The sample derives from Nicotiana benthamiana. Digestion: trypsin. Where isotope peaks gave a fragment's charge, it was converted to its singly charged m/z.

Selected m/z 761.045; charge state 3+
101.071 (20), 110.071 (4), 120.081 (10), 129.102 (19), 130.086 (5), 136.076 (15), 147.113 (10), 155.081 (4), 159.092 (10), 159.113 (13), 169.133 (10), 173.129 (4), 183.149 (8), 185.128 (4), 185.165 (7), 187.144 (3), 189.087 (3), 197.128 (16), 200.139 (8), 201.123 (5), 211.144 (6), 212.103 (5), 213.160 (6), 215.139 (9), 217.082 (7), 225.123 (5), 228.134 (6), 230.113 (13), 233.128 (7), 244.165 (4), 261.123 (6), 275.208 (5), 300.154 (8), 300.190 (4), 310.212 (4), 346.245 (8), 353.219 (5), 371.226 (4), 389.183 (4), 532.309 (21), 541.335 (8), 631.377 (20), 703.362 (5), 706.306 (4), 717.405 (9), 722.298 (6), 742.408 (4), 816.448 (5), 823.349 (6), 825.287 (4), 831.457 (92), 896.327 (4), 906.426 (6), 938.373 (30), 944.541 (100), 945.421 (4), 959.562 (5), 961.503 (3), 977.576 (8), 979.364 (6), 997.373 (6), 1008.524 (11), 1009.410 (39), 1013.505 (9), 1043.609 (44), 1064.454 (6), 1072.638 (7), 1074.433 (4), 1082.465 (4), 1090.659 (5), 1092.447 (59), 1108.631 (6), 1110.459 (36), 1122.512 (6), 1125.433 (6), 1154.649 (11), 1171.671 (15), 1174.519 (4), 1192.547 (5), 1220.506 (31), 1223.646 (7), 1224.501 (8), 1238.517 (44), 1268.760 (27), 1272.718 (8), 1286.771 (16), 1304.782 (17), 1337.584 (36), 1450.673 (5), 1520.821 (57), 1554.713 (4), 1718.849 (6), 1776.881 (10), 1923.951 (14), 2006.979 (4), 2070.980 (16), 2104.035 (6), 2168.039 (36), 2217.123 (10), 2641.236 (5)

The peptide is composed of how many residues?
21 residues long.

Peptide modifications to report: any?
Yes, the peptide bears oxidation on M3 and carbamidomethylation on C6.

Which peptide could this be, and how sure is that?
LPM(ox)FGC(cam)TDATQVLAEVGEAKK - 0.99

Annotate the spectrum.
101.071 imm(Q)
120.081 imm(F)
129.102 y1-H2O
130.086 y1-NH3
147.113 y1
183.149 a2
185.128 int(LA)
185.165 int(VL-CO)
189.087 int(TD-CO)
200.139 int(AK)
211.144 b2
212.103 int(TQ-H2O)
213.160 int(VL)
217.082 int(TD)
228.134 int(QV)
230.113 int(TQ)
275.208 y2
300.154 int(AEV)
346.245 y3
532.309 y5
631.377 y6
722.298 b6
742.408 y7-H2O
823.349 b7
831.457 y8
938.373 b8
944.541 y9
1009.410 b9
1043.609 y10
1082.465 a10
1092.447 b10-H2O
1110.459 b10
1154.649 y11-NH3
1171.671 y11
1174.519 b11-CH4SO
1220.506 b11-H2O
1238.517 b11
1272.718 y12
1337.584 b12
1450.673 b13
1776.881 y17
1923.951 y18
2006.979 y19-CH4SO
2070.980 y19
2104.035 y20-CH4SO
2168.039 y20

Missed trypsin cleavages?
Count: 1. Location: after K20.